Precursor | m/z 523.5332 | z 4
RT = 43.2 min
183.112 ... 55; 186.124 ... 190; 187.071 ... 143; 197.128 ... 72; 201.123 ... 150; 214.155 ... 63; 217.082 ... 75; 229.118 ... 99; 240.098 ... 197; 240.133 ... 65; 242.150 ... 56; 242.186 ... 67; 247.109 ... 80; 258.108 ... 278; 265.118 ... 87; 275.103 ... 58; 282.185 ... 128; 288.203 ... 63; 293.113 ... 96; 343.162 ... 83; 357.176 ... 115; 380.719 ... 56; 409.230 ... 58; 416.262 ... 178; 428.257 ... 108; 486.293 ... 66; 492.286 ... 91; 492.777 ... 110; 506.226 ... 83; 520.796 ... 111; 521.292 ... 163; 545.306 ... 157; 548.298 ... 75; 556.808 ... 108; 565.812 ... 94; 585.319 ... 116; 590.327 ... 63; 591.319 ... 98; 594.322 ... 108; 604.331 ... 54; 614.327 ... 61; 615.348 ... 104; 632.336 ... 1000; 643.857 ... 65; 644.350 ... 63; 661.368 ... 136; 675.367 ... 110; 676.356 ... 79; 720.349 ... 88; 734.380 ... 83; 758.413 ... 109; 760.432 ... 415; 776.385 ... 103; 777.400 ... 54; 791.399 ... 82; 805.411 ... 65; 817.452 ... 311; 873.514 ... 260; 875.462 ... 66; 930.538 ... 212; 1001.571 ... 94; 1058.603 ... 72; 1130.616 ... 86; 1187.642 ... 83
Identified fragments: 288.203 y(2); 416.262 y(3); 545.306 y(4); 632.336 y(5); 760.432 y(6); 380.719 y(6)++; 873.514 y(7); 1001.571 y(8); 1130.616 y(9); 565.812 y(9)++; 615.348 y(10)++; 591.319 b(4); 720.349 b(5); 791.399 b(6); 614.327 y(5)-H2O; 492.286 y(8)-H2O++; 492.777 y(8)-NH3++; 556.808 y(9)-H2O++; 282.185 b(2)-NH3; 201.123 internal VE-CO; 214.155 internal QL-CO; 217.082 internal SE; 229.118 internal VE; 240.098 internal EQ-H2O; 242.150 internal QL; 242.186 internal LK; 258.108 internal EQ; 265.118 internal EY-CO; 275.103 internal EY-H2O; 293.113 internal EY; 357.176 internal VEQ
Top candidate: (cam)-LKEYEAAVEQLKSEQIR 25%; alternatively LK(cam)EYEAAVEQLKSEQIR 15%; alternatively LKE(cam)YEAAVEQLKSEQIR 15%; alternatively LKEYEAAVEQLK(cam)SEQIR 10%
Precursor neutral mass: 2090.104 Da

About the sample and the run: Proteins were cut into peptides with trypsin. Setup: Q Exactive, HCD.